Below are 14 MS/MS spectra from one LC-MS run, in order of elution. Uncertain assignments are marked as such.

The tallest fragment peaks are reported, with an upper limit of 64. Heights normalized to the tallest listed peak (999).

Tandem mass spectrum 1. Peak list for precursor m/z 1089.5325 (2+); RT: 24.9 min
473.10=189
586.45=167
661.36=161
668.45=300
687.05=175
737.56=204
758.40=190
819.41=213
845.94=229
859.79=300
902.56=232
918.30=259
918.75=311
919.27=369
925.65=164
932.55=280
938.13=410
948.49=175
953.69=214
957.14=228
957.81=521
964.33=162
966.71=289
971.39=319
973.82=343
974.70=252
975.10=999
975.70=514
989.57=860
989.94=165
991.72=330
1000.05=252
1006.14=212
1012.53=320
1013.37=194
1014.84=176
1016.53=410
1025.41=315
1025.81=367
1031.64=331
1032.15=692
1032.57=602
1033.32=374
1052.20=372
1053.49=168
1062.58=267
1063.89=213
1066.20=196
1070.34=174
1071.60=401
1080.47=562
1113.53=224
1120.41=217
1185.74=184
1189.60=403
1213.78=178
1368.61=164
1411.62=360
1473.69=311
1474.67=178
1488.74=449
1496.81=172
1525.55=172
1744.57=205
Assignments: [(661.36, "y6"), (737.56, "y15^2+"), (758.40, "b9-H2O"), (819.41, "a10"), (932.55, "y9"), (975.70, "b11"), (989.57, "y10"), (1016.53, "b22^2+"), (1080.47, "precursor-H2O^2+"), (1189.60, "b13"), (1473.69, "y15"), (1474.67, "y15 isotope")]
Suggested sequence: VSTGASSN[Deamidated]AAKVDGPSSAEGKEK (confidence 0.70); or other (confidence 0.30)

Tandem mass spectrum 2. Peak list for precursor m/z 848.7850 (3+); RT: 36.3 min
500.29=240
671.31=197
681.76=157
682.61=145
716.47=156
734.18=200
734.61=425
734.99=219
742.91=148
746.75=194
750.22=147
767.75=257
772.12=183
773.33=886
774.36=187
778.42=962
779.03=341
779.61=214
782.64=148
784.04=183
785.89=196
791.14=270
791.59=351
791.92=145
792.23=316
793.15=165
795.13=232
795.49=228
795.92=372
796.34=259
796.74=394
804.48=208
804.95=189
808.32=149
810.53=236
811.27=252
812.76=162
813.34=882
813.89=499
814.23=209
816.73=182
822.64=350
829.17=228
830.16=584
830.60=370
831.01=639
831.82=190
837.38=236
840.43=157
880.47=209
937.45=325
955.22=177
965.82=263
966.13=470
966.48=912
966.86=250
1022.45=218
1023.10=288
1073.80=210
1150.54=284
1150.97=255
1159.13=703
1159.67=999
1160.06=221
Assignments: [(500.29, "b5"), (773.33, "y23^3+"), (795.13, "y15^2+"), (804.48, "b17^2+"), (808.32, "y7"), (880.47, "y17^2+"), (937.45, "y18^2+"), (966.48, "y19^2+"), (1022.45, "y20^2+"), (1159.13, "y23^2+")]
Suggested sequence: ILGDTIGNGNVKPAASVKEESTTNK with an M+1 precursor (confidence 0.90)
Calculated monoisotopic mass: 2542.3239 Da | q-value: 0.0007

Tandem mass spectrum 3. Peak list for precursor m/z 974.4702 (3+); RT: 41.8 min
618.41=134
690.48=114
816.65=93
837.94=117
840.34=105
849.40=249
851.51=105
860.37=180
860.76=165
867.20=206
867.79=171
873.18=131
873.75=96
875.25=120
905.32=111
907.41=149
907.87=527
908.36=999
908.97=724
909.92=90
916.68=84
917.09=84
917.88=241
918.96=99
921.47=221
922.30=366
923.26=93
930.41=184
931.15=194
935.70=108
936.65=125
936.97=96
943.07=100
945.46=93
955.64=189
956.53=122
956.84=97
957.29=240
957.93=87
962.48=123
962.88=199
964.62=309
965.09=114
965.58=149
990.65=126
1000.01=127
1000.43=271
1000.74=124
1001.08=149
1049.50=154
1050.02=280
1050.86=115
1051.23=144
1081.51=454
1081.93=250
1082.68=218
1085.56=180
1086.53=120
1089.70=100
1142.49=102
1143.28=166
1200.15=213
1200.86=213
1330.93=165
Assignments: [(618.41, "y5"), (905.32, "b10-NH3"), (908.36, "y17^2+"), (922.30, "b10"), (923.26, "b10 isotope"), (964.62, "y18^2+"), (1000.43, "y19^2+"), (1050.02, "y20^2+"), (1085.56, "y21^2+"), (1142.49, "y22^2+"), (1200.15, "y23^2+")]
Suggested sequence: GGSTGYDNAVALPAGGRGDEEELSKEN[Deamidated]VK (confidence 0.25); or GGSTGYDNAVALPAGGRGDEEELSKENVK with an M+1 precursor (confidence 0.05); or other (confidence 0.70)

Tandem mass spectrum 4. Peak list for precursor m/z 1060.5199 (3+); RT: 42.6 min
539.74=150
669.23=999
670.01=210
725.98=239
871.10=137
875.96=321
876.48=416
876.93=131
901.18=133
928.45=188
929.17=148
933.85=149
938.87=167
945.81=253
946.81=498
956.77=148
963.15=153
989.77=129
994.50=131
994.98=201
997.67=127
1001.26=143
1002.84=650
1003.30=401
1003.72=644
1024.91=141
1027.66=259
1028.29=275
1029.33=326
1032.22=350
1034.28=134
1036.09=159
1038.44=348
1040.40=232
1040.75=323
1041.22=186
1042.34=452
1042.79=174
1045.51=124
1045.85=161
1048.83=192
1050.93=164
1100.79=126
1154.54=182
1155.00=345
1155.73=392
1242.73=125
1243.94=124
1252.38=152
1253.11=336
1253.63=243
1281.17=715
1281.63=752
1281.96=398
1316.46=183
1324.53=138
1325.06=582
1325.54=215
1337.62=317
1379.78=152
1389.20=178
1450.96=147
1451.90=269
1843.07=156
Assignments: [(725.98, "y12^2+"), (876.48, "y15^2+"), (928.45, "b10"), (933.85, "y16^2+"), (1003.30, "y28^3+"), (1040.75, "y18^2+"), (1155.00, "y21^2+"), (1253.11, "y23^2+"), (1281.63, "y24^2+"), (1325.06, "y25^2+"), (1337.62, "y11"), (1379.78, "b27-H2O^2+"), (1450.96, "y12")]
Suggested sequence: ATTEQSGPVGGDNVDSN[Deamidated]VLPYC[Carbamidomethyl]SINKAEKK (confidence 0.45); or ATTEQSGPVGGDNVDSNVLPYC[Carbamidomethyl]SINKAEKK with an M+1 precursor (confidence 0.35); or ATTEQSGPVGGDN[Deamidated]VDSNVLPYC[Carbamidomethyl]SINKAEKK (confidence 0.10)
Either deamidation, or the instrument picked a heavier isotope.

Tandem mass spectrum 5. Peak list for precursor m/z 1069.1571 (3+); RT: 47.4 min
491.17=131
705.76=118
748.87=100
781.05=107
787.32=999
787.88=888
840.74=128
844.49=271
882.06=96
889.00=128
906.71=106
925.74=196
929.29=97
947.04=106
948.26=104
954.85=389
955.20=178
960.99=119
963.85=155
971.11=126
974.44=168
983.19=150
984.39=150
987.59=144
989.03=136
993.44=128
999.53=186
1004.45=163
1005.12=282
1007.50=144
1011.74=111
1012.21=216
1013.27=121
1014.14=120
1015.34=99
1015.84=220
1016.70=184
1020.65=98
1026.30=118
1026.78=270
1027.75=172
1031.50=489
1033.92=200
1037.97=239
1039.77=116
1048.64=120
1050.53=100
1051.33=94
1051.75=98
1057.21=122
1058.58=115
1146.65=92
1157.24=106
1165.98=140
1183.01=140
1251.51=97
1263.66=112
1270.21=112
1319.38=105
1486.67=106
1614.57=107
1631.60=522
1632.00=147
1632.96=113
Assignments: [(787.32, "y15^2+"), (844.49, "y16^2+"), (999.53, "y18^2+"), (1026.30, "b19^2+"), (1270.21, "y23^2+"), (1632.00, "b15"), (1632.96, "b15 isotope")]
Suggested sequence: QQPPAGSTPSQQFYNPPQPQPSM[Oxidation]YDGAGGR with an M+1 precursor (confidence 0.90)
Calculated monoisotopic mass: 3203.4367 Da | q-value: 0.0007

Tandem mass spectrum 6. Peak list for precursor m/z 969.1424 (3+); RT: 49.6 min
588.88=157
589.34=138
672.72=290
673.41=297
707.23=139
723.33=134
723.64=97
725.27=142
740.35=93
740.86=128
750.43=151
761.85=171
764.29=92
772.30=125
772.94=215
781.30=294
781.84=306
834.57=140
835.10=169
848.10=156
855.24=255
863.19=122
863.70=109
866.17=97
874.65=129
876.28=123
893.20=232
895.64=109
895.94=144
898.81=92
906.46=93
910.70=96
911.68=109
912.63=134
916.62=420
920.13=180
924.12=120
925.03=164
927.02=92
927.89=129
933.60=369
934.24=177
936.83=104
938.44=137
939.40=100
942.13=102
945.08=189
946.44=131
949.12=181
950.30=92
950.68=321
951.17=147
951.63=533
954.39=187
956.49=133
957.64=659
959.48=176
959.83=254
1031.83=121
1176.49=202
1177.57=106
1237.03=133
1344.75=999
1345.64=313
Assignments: [(723.33, "y14^2+"), (750.43, "y7"), (781.84, "b14^2+"), (863.70, "y8"), (950.68, "y9"), (956.49, "b9-NH3"), (1176.49, "y11"), (1177.57, "y11 isotope"), (1344.75, "y13"), (1345.64, "y13 isotope")]
Suggested sequence: SSNPESKDQFINLTPAPESINTTSAEK (confidence 0.85); or other (confidence 0.15)
Calculated monoisotopic mass: 2904.3989 Da | Mass error: +2.2 ppm | Protein: Protein CHLORORESPIRATORY REDUCTION 41, chloroplastic (CRR41, Q9C685)

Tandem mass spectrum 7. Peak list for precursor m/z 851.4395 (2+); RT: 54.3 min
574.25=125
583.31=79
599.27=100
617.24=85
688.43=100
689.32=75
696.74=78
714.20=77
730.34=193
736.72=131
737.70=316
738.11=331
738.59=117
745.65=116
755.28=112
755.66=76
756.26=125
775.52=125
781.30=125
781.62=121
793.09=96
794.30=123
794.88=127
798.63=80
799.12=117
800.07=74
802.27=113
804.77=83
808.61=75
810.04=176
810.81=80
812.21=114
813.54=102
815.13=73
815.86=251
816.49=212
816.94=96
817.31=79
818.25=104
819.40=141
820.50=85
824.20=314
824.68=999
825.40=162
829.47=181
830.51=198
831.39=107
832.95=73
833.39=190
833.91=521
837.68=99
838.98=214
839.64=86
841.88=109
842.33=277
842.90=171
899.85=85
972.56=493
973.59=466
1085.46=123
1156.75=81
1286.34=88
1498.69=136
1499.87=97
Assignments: [(574.25, "y6"), (599.27, "b6-H2O"), (617.24, "b6"), (688.43, "y7"), (730.34, "b7"), (842.33, "precursor-H2O^2+"), (972.56, "y10"), (1085.46, "y11"), (1156.75, "y12"), (1498.69, "b15"), (1499.87, "b15 isotope")]
Suggested sequence: Q[Deamidated]SAEEAIGNLNGTVIGK (confidence 0.35); or other (confidence 0.65)

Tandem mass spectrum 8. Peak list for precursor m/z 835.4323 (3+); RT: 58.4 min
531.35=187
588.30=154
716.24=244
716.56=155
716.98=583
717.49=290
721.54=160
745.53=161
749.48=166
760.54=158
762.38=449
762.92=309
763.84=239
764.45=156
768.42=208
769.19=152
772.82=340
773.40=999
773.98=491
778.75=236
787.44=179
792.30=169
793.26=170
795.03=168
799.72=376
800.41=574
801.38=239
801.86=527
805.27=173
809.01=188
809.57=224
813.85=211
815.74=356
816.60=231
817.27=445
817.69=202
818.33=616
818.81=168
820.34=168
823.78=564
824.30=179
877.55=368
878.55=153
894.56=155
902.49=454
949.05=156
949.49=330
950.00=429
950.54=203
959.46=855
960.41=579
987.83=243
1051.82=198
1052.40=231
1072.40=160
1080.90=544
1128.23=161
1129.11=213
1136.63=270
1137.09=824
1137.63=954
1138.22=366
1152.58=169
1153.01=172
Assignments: [(531.35, "y5"), (716.24, "y7"), (716.98, "b13^2+"), (773.40, "b14^2+"), (787.44, "y8"), (801.86, "b15^2+"), (902.49, "y9"), (959.46, "y10"), (960.41, "y10 isotope"), (987.83, "b19^2+"), (1080.90, "b21^2+"), (1137.09, "b22^2+")]
Suggested sequence: RVQ[Deamidated]LAETYLSQAALGDANADAIGR (confidence 0.45); or RVQLAETYLSQ[Deamidated]AALGDANADAIGR (confidence 0.30); or other (confidence 0.25)
Too few site-determining ions to place the modification firmly.

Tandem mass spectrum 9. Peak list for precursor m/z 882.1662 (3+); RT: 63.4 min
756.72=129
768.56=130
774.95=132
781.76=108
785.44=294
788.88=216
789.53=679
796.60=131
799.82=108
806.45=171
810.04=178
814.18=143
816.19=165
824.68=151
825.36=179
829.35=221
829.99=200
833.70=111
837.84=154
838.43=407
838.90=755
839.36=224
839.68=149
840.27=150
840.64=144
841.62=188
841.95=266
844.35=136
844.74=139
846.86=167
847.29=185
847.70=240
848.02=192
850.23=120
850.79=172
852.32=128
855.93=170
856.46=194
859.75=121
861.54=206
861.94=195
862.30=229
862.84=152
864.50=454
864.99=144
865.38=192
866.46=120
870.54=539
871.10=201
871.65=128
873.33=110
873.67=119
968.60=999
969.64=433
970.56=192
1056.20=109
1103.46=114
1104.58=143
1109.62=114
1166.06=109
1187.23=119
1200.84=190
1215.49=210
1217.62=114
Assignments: [(788.88, "b15^2+"), (838.90, "b16^2+"), (968.60, "y10"), (969.64, "y10 isotope"), (1200.84, "b24^2+")]
Suggested sequence: FSVVSTFPSKGVVQLVPGTEVAVAPK with an M+1 precursor (confidence 0.25); or other (confidence 0.75)

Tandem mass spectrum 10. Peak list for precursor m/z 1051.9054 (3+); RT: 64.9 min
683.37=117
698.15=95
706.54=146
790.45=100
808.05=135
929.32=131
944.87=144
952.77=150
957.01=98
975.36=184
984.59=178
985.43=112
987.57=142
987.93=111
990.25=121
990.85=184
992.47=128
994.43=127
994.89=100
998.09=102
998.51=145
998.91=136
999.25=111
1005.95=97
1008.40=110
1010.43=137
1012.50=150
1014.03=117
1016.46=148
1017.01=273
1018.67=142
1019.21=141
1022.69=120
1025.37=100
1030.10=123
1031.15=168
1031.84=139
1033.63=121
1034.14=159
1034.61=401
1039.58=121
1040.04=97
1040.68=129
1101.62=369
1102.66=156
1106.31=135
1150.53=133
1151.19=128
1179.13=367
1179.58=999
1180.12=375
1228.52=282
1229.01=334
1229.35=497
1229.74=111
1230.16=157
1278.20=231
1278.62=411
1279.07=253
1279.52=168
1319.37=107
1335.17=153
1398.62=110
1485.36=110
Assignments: [(1033.63, "b11-H2O"), (1034.61, "b11-NH3"), (1101.62, "y20^2+"), (1151.19, "y21^2+"), (1179.58, "y22^2+"), (1229.35, "y23^2+"), (1278.62, "y24^2+"), (1335.17, "y25^2+"), (1485.36, "y28^2+")]
Suggested sequence: ALGDQLVVGVVSDEEIIAN[Deamidated]KGPPVTPLHER (confidence 0.75); or ALGDQLVVGVVSDEEIIANKGPPVTPLHER with an M+1 precursor (confidence 0.15)
Either deamidation, or the instrument picked a heavier isotope.
Protein: Ethanolamine-phosphate cytidylyltransferase (PECT1, Q9ZVI9)

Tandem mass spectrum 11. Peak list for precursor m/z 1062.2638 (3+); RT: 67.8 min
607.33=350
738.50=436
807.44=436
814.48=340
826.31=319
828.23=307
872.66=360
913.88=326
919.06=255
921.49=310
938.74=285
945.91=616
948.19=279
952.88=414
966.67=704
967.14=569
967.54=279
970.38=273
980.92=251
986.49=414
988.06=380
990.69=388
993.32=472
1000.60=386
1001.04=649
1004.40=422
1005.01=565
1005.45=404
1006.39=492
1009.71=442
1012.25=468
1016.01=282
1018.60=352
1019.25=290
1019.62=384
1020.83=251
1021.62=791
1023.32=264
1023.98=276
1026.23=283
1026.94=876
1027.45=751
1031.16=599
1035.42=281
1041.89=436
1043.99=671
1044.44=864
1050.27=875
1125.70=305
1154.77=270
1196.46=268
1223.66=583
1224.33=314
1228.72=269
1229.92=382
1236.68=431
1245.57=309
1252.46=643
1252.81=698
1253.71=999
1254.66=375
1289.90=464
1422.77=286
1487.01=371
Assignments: [(607.33, "y5"), (807.44, "y7 or b8"), (966.67, "b20^2+"), (970.38, "y8"), (1019.62, "b10"), (1245.57, "b25^2+"), (1252.81, "y11"), (1422.77, "y13")]
Suggested sequence: IALGKPQVLVPAEISGTSGLPANYISPYISK with an M+1 precursor (confidence 0.90)
Calculated monoisotopic mass: 3182.7591 Da | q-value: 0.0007

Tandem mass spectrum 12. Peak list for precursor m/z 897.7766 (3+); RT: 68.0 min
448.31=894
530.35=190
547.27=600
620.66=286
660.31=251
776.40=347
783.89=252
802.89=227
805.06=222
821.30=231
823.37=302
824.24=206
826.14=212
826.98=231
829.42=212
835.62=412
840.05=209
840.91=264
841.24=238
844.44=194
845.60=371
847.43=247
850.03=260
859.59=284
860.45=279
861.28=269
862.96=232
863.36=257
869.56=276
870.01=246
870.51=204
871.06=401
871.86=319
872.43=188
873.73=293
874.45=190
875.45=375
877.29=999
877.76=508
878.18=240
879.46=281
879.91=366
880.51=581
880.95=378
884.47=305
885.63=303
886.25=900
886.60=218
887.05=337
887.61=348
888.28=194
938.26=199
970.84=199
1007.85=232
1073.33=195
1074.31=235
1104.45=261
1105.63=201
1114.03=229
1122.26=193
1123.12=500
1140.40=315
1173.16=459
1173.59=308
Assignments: [(448.31, "y4"), (547.27, "y5"), (660.31, "y6"), (776.40, "y14^2+"), (823.37, "y7"), (824.24, "y7 isotope"), (877.29, "b16^2+"), (938.26, "y8"), (1073.33, "b19^2+"), (1140.40, "b10"), (1173.16, "b21^2+")]
Suggested sequence: RAFFVFGDSLVDNGNNDYLVTTAR (confidence 0.85); or other (confidence 0.15)
Calculated monoisotopic mass: 2690.3089 Da | Mass error: -0.3 ppm

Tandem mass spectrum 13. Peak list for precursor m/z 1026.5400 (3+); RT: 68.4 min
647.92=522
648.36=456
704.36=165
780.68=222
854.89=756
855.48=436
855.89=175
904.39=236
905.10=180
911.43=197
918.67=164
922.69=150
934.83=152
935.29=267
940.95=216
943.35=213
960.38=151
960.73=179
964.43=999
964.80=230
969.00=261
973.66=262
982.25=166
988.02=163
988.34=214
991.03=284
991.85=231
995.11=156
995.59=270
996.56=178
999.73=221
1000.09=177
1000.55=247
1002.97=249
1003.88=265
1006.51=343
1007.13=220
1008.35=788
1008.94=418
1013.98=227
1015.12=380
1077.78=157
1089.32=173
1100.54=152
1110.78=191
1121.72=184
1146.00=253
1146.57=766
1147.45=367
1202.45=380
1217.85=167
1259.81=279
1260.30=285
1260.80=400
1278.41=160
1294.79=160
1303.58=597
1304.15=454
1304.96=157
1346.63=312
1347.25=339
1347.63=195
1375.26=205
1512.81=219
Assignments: [(647.92, "y12^2+"), (704.36, "y13^2+"), (854.89, "y16^2+"), (904.39, "y17^2+ or y9-H2O"), (922.69, "y9"), (964.43, "y27^3+"), (969.00, "y18^2+"), (995.59, "b19-H2O^2+ or b10-H2O"), (1089.32, "y20^2+"), (1146.57, "y21^2+"), (1202.45, "y22^2+"), (1259.81, "y23^2+"), (1294.79, "y12"), (1303.58, "y24^2+"), (1346.63, "y25^2+")]
Suggested sequence: EGPTSSNLNLQQVSTILPQFKEGFGSVAK with an M+1 precursor (confidence 0.85); or other (confidence 0.15)
Calculated monoisotopic mass: 3075.5877 Da | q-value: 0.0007

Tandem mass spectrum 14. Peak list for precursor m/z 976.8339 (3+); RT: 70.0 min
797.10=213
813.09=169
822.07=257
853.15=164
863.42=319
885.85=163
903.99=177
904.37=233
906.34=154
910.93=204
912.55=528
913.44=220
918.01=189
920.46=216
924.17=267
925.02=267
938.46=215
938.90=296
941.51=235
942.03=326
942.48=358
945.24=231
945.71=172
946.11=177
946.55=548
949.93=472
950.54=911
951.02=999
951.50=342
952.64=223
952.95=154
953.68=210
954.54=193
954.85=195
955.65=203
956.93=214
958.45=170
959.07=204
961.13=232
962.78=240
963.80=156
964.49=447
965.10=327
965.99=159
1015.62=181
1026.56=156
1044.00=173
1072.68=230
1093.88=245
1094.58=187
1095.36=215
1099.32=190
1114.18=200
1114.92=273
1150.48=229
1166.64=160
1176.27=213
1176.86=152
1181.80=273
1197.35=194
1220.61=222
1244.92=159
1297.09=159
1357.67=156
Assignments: [(863.42, "b17^2+"), (920.46, "b18^2+"), (1093.88, "y21^2+"), (1094.58, "b11-H2O"), (1150.48, "y22^2+")]
Suggested sequence: SIIQSVNANQGGELEAIDGM[Oxidation]SPLDVVVR with an M+1 precursor (confidence 0.25); or other (confidence 0.75)

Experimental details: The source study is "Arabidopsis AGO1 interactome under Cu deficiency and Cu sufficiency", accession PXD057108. The sample was taken from Arabidopsis thaliana. Seedlings grown 12 days on Cu-sufficient or Cu-deficient plates; TST-AGO1 complexes purified on Strep-Tactin XT; short SDS-PAGE, in-gel trypsin digestion, C18 desalting; nanoLC C18 60 min gradient, Orbitrap Fusion positive DDA Top50 with CID ion-trap MS/MS. The sample: strain: Col-0; material: seedlings; time: 12 days growth; extract: Strep-Tactin affinity purification of TST-AGO1 complexes. The sample was digested using trypsin. Data were collected with CID fragmentation on Orbitrap Fusion. Fragment masses are of low resolution, good to about 0.5 m/z.